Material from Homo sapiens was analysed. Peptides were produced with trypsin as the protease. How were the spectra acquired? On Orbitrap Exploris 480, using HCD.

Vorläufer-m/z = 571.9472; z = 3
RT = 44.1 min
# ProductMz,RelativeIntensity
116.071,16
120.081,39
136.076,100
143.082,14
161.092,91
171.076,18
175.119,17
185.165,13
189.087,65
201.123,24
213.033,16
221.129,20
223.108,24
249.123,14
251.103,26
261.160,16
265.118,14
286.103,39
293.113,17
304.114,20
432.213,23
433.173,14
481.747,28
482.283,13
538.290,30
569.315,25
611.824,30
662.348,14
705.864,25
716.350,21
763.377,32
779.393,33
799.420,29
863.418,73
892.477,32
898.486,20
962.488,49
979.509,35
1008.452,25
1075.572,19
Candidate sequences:
#1 TSDSTFLVFM(ox)SHGIR (almost certain)
Elemental formula: C75H116N20O24S
Mass error: +0.3 ppm
Intensity explained: 66%
Bonds covered: 11 of 14
From protein: Caspase-1 (CASP1, P29466)
Residues: 226-240
Protein's organism: Homo sapiens
Observed mass: 1712.820 Da
Order not fixed by the main ion series: T1-S2, H12-I14
Assignments:
a2: 161.09
y7: 863.42
b2: 189.09
y8: 962.49
b3-H2O: 286.10
Imm-F: 120.08
y13++: 763.38
y10++: 611.82
y9++: 538.29
y7-CH4SO: 799.42
y8++: 481.75
y5: 569.32
y12++: 705.86
y7++: 432.21
y6: 716.35
b3: 304.11
internal TF-CO: 221.13
y8-CH4SO: 898.49
y9: 1075.57
b2-H2O: 171.08
y1: 175.12
internal FL: 261.16
internal TF: 249.12
y11++: 662.35
y4: 482.28